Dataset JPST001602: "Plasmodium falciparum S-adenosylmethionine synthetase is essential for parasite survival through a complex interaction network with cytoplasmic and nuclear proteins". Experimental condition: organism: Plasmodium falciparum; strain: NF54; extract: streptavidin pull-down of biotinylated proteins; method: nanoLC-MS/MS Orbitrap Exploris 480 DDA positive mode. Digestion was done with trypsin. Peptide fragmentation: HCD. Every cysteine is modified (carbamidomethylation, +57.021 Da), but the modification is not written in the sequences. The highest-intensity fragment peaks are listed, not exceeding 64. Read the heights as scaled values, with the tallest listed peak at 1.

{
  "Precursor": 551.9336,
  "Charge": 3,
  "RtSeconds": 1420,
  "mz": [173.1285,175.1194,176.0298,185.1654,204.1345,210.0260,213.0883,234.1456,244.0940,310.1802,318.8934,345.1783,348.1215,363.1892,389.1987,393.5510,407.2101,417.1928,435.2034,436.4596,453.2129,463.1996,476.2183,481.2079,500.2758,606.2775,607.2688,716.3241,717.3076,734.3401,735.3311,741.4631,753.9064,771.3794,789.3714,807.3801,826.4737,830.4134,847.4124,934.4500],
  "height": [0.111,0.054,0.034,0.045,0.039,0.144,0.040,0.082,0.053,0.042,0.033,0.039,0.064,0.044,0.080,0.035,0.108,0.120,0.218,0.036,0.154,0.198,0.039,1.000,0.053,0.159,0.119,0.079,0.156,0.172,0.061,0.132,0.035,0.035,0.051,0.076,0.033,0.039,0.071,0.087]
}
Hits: {"MKTDMLSLQNEESK": "50%", "MKTDMLSIQNEESK": "50%"}
Measured neutral mass: 1652.779 Da
Peak annotations, taking the likeliest candidate: y_2 (234.1456), y_3-H2O (345.1783), internal-TDM (348.1215), y_3 (363.1892), b_4 (476.2183), y_5 (606.2775), b_5 (607.2688), y_6-H2O (716.3241), y_6-NH3 (717.3076), y_6 (734.3401), b_7-H2O (789.3714), b_7 (807.3801), y_7 (847.4124), y_8 (934.4500)